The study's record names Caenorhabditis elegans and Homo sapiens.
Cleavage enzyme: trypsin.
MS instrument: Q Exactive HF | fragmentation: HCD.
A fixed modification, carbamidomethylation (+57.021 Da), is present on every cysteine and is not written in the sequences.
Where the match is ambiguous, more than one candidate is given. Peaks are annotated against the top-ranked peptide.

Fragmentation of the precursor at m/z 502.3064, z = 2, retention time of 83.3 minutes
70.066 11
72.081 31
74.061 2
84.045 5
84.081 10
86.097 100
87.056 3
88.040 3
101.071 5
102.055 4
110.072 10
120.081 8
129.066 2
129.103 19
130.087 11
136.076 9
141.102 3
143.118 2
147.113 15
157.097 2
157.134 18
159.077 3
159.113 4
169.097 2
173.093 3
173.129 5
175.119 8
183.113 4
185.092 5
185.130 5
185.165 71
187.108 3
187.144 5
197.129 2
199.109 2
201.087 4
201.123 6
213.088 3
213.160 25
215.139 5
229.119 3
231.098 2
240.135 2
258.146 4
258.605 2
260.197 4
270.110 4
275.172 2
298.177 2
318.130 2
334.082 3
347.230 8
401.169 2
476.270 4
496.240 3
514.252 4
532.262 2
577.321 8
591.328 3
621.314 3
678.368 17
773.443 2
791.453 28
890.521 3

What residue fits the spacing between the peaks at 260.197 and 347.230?
The gap is 87.033, which matches serine (S), residue mass 87.032.

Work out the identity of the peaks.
{"147.113": "y(1)", "260.197": "y(2)", "347.230": "y(3)", "476.270": "y(4)", "577.321": "y(5)", "678.368": "y(6)", "791.453": "y(7)", "890.521": "y(8)", "213.160": "b(2)", "129.103": "y(1)-H2O", "130.087": "y(1)-NH3", "773.443": "y(7)-H2O", "185.165": "a(2)", "173.129": "internal SL-CO", "183.113": "internal SL-H2O", "187.144": "internal IT-CO", "197.129": "internal IT-H2O", "201.123": "internal SL", "213.088": "internal TE-H2O", "215.139": "internal IT", "231.098": "internal TE", "318.130": "internal TES", "72.081": "immonium V", "74.061": "immonium T", "84.045": "immonium E-H2O", "84.081": "immonium K-NH3", "86.097": "immonium L/I", "102.055": "immonium E"}

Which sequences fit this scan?
LVITTESLK (0.99)